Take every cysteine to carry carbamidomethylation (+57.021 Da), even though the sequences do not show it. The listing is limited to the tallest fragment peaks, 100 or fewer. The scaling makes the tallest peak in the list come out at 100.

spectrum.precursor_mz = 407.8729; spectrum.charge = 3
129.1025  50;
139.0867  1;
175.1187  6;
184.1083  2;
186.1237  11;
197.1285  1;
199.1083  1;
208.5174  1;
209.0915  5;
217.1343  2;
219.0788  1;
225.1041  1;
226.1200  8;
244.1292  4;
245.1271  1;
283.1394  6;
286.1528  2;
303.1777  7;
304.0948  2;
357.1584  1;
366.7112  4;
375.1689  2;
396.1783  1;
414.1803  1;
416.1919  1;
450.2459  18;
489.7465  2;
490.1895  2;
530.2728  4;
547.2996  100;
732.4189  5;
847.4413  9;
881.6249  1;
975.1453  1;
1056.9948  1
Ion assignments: 547.2996 y4, 450.2459 y3, 186.1237 internal GK, 847.4413 y7, 226.1200 b2-H2O, 303.1777 y2, 175.1187 y1, 732.4189 y6, 366.7112 y6(2+), 530.2728 y4-NH3, 244.1292 b2, 375.1689 b3, 489.7465 y8(2+), 286.1528 y2-NH3, 217.1343 internal PF-CO, 304.0948 internal MDG, 357.1584 b3-H2O, 245.1271 internal PF
Assignment: DKMDGKPFQR
Conf.: high, 99%
Molecular formula: C52H84N16O16S; Calculated monoisotopic mass: 1220.5972 Da; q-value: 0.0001; From protein: Atlastin-like (LOC113504945, A0A7E5WSI4); Location: 187-196; Observed mass: 1220.597 Da; Order not shown by the fragments: D1-K2, G5-K6

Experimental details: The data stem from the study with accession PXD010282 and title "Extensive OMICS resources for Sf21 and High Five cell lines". The study covers Spodoptera frugiperda and Trichoplusia ni. Digestion: trypsin. Note that fragments of known charge are reported as if singly charged.